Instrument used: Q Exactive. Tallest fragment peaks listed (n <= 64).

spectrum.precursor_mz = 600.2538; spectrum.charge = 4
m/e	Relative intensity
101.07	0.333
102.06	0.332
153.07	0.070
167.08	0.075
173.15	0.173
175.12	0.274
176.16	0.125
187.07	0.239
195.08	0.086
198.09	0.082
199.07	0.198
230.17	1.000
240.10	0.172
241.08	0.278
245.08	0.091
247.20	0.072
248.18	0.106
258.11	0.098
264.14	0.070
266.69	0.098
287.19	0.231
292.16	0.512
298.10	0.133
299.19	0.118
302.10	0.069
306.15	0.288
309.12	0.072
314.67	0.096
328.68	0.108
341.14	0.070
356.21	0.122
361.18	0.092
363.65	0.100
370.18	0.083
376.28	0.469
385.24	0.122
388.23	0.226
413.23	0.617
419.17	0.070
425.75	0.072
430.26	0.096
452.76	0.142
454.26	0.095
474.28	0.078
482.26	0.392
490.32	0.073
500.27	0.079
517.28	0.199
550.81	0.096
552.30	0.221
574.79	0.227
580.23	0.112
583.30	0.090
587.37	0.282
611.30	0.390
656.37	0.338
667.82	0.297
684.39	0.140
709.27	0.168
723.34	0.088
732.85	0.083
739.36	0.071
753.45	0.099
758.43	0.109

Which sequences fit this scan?
[TMT6plex]-GS[Phospho]GS[Phospho]EQEGEDEEGGERK[TMT6plex]
Estimated probability: 99%

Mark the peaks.
101.07 immonium Q; 102.06 immonium E; 230.17 tag ion; 266.69 y2++; 287.19 b1; 302.10 internal GED; 356.21 b2-H3PO4; 376.28 y1; 388.23 y5++; 413.23 b3-H3PO4; 452.76 y6++; 517.28 y7++; 574.79 y8++; 580.23 b4-H3PO4; 667.82 y10++; 709.27 b5-H3PO4; 723.34 y11-H2O++; 758.43 y5-NH3